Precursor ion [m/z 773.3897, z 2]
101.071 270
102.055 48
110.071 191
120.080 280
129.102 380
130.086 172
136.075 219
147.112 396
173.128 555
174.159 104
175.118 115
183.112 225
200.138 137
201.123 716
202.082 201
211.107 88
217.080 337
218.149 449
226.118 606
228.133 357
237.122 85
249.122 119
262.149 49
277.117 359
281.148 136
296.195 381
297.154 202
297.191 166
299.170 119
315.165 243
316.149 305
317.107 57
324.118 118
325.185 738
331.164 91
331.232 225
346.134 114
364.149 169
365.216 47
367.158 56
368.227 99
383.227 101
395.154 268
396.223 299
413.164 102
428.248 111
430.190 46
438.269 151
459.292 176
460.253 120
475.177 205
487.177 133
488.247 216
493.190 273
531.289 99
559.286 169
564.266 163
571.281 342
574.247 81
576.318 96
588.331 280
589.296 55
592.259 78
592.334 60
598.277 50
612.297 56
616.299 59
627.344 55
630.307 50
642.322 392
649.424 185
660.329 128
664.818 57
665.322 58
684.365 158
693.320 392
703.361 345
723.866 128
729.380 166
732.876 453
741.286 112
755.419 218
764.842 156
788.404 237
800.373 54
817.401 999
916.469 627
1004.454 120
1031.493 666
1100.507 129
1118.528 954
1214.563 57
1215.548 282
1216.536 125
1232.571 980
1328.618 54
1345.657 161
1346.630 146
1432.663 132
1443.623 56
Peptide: LSLNSDVNDEQIAK, 99%
PTMs: none
Elemental formula: C64H108N18O26
Calculated mass: 1544.7682 Da
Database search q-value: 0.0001
From protein: CAI-1 autoinducer synthase (cqsA, Q9KM65)
Protein positions: 359-372
Ion assignments: y1 (147.112), y2 (218.149), y3 (331.232), y4 (459.292), y5 (588.331), y6 (703.361), y7 (817.401), y8 (916.469), y9 (1031.493), y10 (1118.528), y11 (1232.571), y12 (1345.657), b2 (201.123), b4 (428.248), b6 (630.307), b7 (729.380), b11 (1215.548), b12 (1328.618), y1-H2O (129.102), y1-NH3 (130.086), y2-H2O (200.138), y7-NH3 (800.373), y10-H2O (1100.507), y11-H2O (1214.563), y12-NH3++ (664.818), b2-H2O (183.112), b3-H2O (296.195), b6-H2O (612.297), a2 (173.128), internal NS (202.082), internal LN (228.133), internal SLN-H2O (297.154), internal SLN (315.165), internal NSD (317.107), internal LNSD (430.190), internal NDEQ (487.177), imm(Q) (101.071), imm(E) (102.055), y12-NH3++ isotope (665.322)

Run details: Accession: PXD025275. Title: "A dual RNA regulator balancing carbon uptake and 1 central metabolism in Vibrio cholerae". Organism of origin: Vibrio cholerae O1 biovar El Tor str. N16961. The sample: material: cell lysate immunoprecipitate; genotype: wild type with SPA-tagged vcdP over-expression plasmid; treatment: anti-FLAG pull-down; medium: LB; time: mid-log phase. Proteolysis: trypsin. Instrument used: Q Exactive Plus. Fragmentation used: HCD.